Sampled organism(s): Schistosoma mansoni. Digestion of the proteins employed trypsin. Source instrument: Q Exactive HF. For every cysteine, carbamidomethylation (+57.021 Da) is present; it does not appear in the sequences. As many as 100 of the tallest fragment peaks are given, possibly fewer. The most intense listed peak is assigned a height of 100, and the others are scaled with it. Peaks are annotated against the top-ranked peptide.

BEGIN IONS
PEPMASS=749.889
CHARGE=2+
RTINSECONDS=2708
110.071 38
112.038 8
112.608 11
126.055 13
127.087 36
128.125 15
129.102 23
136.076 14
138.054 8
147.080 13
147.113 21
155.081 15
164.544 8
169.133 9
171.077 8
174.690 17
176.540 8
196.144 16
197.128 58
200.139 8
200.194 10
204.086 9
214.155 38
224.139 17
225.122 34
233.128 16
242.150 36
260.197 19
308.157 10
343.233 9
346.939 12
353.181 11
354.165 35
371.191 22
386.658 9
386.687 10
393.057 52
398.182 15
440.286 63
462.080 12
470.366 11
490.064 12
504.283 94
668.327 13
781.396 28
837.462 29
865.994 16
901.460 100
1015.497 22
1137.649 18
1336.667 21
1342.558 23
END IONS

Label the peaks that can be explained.
110.071	imm. H
129.102	y(1)-H2O
136.076	imm. Y
147.113	y(1)
214.155	a(2)
224.139	b(2)-H2O
225.122	b(2)-NH3
242.150	b(2)
260.197	y(2)
343.233	y(3)-CH4SO
353.181	b(3)-H2O
354.165	b(3)-NH3
371.191	b(3)
398.182	int PYH
440.286	y(4)-CH4SO
504.283	y(4)
668.327	b(11)-NH3 2+
837.462	y(7)-CH4SO
901.460	y(7)
1015.497	y(8)

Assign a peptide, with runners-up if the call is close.
QLELNPYHPM[Oxidation]IK
Estimated confidence: confident, 99%
Not ruled out: -

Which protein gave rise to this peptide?
Putative heat shock protein (A0A3Q0KHG3), residues 620 to 631; the same sequence is also encoded elsewhere (other genes: 1).